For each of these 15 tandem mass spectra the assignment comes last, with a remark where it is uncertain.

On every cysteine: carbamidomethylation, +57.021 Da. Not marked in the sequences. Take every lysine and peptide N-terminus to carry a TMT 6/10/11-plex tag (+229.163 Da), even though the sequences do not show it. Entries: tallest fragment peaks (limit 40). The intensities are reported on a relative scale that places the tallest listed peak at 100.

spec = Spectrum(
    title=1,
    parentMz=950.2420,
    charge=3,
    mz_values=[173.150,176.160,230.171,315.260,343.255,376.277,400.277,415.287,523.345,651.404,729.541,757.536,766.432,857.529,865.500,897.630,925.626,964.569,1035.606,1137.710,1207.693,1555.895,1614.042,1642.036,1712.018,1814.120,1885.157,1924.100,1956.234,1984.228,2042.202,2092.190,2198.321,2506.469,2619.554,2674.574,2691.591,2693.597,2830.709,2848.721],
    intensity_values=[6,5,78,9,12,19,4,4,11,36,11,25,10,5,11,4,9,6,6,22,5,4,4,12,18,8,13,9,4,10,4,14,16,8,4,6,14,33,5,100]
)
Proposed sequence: IGKPAPDFKATAVVDGAFK (confident, 99%)
Modifications: only the fixed ones; Molecular formula: C122[13C]16H222N26[15N]4O33; Monoisotopic mass: 2847.7034 Da; Protein: Peroxiredoxin-2 (PRDX2, P32119)
Fragment annotation:
230.171,tag ion
315.260,a1
343.255,b1
376.277,y1
400.277,b2
415.287,int. GK
523.345,y2
651.404,y4
729.541,a3
757.536,b3
766.432,y5
865.500,y6
897.630,a5
925.626,b5
964.569,y7
1035.606,y8
1137.710,b7
1207.693,y10
1614.042,a9
1642.036,b9
1712.018,y12
1814.120,b11
1885.157,b12
1924.100,y14
1956.234,a13
1984.228,b13
2092.190,y16
2198.321,b15
2506.469,y18
2848.721,parent

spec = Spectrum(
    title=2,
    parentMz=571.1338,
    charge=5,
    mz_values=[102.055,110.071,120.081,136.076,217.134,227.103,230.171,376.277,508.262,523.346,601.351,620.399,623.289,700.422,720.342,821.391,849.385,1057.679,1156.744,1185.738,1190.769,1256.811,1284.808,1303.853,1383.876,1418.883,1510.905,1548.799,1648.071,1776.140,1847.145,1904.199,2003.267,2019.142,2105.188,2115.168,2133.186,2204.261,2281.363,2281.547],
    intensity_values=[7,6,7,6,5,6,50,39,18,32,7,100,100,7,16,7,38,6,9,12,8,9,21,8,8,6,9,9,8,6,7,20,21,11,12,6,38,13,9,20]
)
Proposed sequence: YDDPEVQKDIKNVPFK (confident, 99%)
Modifications: only the fixed ones; Molecular formula: C120[13C]16H215N25[15N]4O36; Monoisotopic mass: 2850.6303 Da; Protein: Stress-70 protein, mitochondrial (HSPA9, P38646)
Fragment annotation:
102.055,Imm-E
120.081,Imm-F
136.076,Imm-Y
227.103,int. PE
230.171,tag ion
376.277,y1
508.262,b2
523.346,y2
601.351,int. QKD
620.399,y3
623.289,b3
700.422,int. VQKD
720.342,b4
821.391,a5
849.385,b5
1190.769,y6
1303.853,y7
1418.883,y8
1548.799,b9
1776.140,y9
1904.199,y10
2003.267,y11
2019.142,b11
2105.188,a12
2115.168,b12-18
2133.186,b12

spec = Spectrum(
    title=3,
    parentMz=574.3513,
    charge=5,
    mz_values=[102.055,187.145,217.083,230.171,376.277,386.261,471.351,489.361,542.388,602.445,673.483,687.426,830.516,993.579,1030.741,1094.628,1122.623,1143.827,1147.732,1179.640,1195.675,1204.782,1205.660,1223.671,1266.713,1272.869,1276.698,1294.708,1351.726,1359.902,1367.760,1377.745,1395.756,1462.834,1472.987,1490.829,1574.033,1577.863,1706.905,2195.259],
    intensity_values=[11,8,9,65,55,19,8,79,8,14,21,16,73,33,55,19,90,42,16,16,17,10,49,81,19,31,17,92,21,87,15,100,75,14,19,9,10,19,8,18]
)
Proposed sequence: QKDYETATLSEIKALLK (confident, 99%)
Modifications: only the fixed ones; Molecular formula: C119[13C]16H227N25[15N]4O37; Monoisotopic mass: 2866.7191 Da; Protein: Alpha-actinin-1 (ACTN1, P12814)
Fragment annotation:
102.055,Imm-E
217.083,int. SE
230.171,tag ion
376.277,y1
471.351,y2-18
489.361,y2
542.388,int. IKA
602.445,y3
673.483,y4
687.426,int. SEIK
830.516,b3
993.579,b4
1030.741,y5
1094.628,a5
1122.623,b5
1143.827,y6
1195.675,a6
1205.660,b6-18
1223.671,b6
1266.713,a7
1272.869,y7
1276.698,b7-18
1294.708,b7
1359.902,y8
1367.760,a8
1377.745,b8-18
1395.756,b8
1472.987,y9
1490.829,b9-18
1574.033,y10
1577.863,b10-18
1706.905,b11-18
2195.259,b13

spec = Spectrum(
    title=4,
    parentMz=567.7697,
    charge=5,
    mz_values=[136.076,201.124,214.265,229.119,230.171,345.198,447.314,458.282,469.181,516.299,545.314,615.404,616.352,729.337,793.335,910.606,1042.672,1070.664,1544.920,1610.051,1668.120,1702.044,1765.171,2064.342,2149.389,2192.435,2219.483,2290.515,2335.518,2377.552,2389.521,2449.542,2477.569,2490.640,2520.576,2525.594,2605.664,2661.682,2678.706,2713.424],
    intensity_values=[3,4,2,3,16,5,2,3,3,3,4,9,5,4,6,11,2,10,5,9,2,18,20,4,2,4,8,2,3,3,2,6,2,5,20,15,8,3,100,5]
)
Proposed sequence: DISAPKPGPLKKAPAAK (confident, 99%)
Modifications: only the fixed ones; Molecular formula: C117[13C]20H233N26[15N]5O31; Monoisotopic mass: 2833.8132 Da; Protein: Cytoskeleton-associated protein 5 (CKAP5, Q14008)
Fragment annotation:
230.171,tag ion
345.198,b1
447.314,y2
458.282,b2
545.314,b3
615.404,y4
616.352,b4
1042.672,a6
1070.664,b6
1668.120,y10
1765.171,y11
2149.389,b12
2219.483,y13
2290.515,y14
2377.552,y15
2490.640,y16

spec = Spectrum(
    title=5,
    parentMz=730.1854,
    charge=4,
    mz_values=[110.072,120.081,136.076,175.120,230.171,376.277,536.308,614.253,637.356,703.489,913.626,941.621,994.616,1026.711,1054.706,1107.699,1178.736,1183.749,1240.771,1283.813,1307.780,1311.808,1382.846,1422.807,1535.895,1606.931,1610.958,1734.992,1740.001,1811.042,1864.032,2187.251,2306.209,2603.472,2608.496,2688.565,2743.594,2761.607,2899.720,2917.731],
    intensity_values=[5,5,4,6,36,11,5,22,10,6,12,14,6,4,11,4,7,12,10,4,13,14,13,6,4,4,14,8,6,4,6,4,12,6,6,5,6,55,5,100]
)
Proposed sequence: SGKPILEGAALDEALKTCK (confident, 99%)
Modifications: only the fixed ones; Molecular formula: C118[13C]16H229N27[15N]4O37S; Monoisotopic mass: 2916.7130 Da; Protein: HAUS augmin-like complex subunit 3 (HAUS3, Q68CZ6)
Fragment annotation:
230.171,tag ion
376.277,y1
536.308,y2
637.356,y3
703.489,a3
913.626,a5
941.621,b5
994.616,y4
1026.711,a6
1054.706,b6
1107.699,y5
1178.736,y6
1183.749,b7
1240.771,b8
1283.813,a9
1307.780,y7
1311.808,b9
1382.846,b10
1422.807,y8
1535.895,y9
1606.931,y10
1610.958,b12
1734.992,y12
1740.001,b13
1811.042,b14
1864.032,y13
2187.251,y16
2917.731,parent

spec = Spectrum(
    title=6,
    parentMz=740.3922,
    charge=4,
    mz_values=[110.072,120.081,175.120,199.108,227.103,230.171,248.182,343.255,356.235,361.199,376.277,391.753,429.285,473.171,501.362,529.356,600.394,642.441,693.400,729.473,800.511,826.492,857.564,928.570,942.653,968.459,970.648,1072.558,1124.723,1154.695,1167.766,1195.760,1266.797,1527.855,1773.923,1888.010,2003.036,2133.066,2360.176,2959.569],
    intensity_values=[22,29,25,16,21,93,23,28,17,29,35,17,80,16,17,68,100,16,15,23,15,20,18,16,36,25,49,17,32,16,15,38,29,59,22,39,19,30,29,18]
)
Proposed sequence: LSVAPEMDIMDYCKKEWR (confident, 99%)
Modifications: only the fixed ones; Molecular formula: C123[13C]12H215N28[15N]3O36S3; Monoisotopic mass: 2957.5422 Da; Protein: Ubiquitin thioesterase otulin (OTULIN, Q96BN8)
Fragment annotation:
175.120,y1
230.171,tag ion
343.255,b1
361.199,y2
473.171,int. PEMD
501.362,a3
529.356,b3
600.394,b4
826.492,b6
1072.558,b8
1527.855,y7
1773.923,y9
2133.066,y12

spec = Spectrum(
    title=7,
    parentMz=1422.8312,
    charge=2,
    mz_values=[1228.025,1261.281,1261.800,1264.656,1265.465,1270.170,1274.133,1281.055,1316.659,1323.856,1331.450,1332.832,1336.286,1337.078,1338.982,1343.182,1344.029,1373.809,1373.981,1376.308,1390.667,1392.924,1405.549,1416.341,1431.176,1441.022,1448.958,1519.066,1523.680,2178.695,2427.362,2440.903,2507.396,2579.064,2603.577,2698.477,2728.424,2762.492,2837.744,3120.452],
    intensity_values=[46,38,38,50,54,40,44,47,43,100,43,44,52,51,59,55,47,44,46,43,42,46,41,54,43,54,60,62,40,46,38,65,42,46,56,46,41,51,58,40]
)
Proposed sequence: VNGLTSSKNSQPMATHKK (possible, 60%)
Fragment annotation: none made

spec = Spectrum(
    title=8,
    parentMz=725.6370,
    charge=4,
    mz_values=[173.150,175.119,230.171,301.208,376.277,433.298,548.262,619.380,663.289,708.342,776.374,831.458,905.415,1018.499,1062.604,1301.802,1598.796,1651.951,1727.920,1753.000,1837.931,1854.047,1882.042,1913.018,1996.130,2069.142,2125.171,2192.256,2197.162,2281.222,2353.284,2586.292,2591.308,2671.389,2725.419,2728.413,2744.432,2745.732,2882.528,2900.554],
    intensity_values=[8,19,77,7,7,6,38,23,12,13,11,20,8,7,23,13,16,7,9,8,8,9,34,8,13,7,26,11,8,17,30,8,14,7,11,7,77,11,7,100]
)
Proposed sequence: MQKTDKTMTELEIDMNQR (confident, 99%)
Modifications: only the fixed ones; Molecular formula: C113[13C]12H214N29[15N]3O39S3; Monoisotopic mass: 2898.5222 Da; Protein: Ubiquitin carboxyl-terminal hydrolase 5 (USP5, P45974)
Fragment annotation:
175.119,y1
230.171,tag ion
548.262,y4
663.289,y5
776.374,y6
905.415,y7
1018.499,y8
1062.604,b5
1651.951,b8
1753.000,b9
1837.931,y13
1854.047,a10
1882.042,b10
2725.419,b17

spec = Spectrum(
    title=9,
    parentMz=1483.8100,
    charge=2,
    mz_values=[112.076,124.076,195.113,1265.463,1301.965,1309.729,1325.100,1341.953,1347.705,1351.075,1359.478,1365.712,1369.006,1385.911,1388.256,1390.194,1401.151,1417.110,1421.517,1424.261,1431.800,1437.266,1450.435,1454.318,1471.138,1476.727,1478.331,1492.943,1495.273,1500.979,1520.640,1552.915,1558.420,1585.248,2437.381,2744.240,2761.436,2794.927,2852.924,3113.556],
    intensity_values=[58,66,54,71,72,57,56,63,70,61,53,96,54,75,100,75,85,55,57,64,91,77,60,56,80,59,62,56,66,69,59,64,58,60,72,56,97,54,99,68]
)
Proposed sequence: unidentified

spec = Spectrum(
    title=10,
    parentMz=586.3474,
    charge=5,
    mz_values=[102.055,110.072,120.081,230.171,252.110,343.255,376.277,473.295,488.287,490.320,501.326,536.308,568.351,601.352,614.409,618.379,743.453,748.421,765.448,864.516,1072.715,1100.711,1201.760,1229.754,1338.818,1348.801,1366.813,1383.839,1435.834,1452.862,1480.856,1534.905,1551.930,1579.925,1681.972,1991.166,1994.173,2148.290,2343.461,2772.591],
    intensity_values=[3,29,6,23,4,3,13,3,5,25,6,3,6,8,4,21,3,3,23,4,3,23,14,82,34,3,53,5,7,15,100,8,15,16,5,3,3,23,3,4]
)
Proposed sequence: GGDKKLKPEYDIMCK (possible, 60%)
Fragment annotation:
102.055,Imm-E
230.171,tag ion
376.277,y1
536.308,y2
2148.290,b11

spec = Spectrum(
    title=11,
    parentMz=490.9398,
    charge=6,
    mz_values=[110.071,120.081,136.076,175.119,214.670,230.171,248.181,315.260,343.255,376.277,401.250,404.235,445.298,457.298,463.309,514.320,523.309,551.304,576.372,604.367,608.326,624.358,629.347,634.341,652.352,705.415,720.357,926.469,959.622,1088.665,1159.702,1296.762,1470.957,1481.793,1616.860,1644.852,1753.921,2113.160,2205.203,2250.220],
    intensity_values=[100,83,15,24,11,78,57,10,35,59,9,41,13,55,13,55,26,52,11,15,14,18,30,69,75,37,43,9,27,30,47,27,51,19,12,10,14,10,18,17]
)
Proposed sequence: unidentified

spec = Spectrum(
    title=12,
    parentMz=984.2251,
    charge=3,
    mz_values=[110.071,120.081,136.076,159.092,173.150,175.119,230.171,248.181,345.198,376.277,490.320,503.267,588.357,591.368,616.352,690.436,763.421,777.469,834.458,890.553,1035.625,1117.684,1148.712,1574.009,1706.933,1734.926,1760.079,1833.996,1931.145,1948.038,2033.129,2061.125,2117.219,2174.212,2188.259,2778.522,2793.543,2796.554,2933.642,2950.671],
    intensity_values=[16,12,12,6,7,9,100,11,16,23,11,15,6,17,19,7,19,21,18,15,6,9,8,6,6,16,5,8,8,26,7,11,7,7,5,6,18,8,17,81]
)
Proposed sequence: DGTLFAWGNGEKVNIISVTNK (confident, 99%)
Modifications: only the fixed ones; Molecular formula: C125[13C]12H219N30[15N]3O38; Monoisotopic mass: 2949.6532 Da; Protein: Eukaryotic translation initiation factor 2A (EIF2A, Q9BY44)
Fragment annotation:
120.081,Imm-F
159.092,Imm-W
230.171,tag ion
345.198,b1
376.277,y1
490.320,y2
503.267,b3
588.357,a4
591.368,y3
616.352,b4
690.436,y4
763.421,b5
777.469,y5
834.458,b6
890.553,y6
1117.684,y8
1574.009,y10
1706.933,a12
1734.926,b12
1760.079,y12
1833.996,b13
1931.145,y14
1948.038,b14
2033.129,a15
2061.125,b15
2117.219,y15
2174.212,b16
2188.259,y16
2950.671,parent

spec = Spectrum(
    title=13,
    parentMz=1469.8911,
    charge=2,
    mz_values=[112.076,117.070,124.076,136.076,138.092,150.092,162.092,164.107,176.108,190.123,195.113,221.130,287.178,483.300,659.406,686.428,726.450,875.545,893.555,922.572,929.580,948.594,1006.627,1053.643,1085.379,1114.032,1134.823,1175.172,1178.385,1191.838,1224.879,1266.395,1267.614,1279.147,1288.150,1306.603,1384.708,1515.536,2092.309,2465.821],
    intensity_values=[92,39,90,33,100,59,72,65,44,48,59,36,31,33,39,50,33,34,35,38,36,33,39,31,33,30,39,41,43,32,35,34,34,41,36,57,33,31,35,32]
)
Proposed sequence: unassigned

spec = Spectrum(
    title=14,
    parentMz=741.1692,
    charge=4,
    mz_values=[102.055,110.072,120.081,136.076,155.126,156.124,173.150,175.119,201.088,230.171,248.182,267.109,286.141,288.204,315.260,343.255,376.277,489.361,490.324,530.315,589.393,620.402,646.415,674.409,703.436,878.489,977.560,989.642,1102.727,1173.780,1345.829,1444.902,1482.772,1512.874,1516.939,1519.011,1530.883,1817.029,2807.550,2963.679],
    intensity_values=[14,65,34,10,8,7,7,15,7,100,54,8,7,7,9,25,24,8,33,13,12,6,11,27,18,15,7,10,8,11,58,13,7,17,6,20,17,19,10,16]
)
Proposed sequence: unknown

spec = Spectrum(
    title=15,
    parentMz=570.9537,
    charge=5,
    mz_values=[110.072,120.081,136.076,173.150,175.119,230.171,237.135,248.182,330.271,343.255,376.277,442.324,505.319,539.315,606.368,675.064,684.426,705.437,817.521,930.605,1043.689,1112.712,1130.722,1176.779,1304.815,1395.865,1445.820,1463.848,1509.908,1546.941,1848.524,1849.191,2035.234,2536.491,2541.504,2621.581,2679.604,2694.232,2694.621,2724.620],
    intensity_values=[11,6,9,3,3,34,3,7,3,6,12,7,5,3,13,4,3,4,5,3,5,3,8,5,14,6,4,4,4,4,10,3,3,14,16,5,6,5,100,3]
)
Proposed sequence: KTEIISYPRPNFKNVK (probable, 90%)
Modifications: only the fixed ones; Molecular formula: C121[13C]16H224N28[15N]4O32; Monoisotopic mass: 2849.7303 Da; Protein: Microtubule-associated tumor suppressor 1 (MTUS1, Q9ULD2)
Fragment annotation:
120.081,Imm-F
136.076,Imm-Y
230.171,tag ion
376.277,y1
817.521,b3
930.605,b4
1043.689,b5
1112.712,b6-18
1130.722,b6
1304.815,y7
1546.941,b9

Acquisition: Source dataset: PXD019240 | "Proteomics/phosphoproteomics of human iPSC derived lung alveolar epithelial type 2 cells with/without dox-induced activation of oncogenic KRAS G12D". The sample comes from Homo sapiens. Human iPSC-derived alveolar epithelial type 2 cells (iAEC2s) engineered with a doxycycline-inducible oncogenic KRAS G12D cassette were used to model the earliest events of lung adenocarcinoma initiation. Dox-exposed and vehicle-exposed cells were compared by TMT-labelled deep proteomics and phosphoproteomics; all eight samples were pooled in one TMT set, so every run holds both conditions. Digestion protease: trypsin. Data were collected on Q Exactive HF-X. Where isotope peaks gave a fragment's charge, it was converted to its singly charged m/z.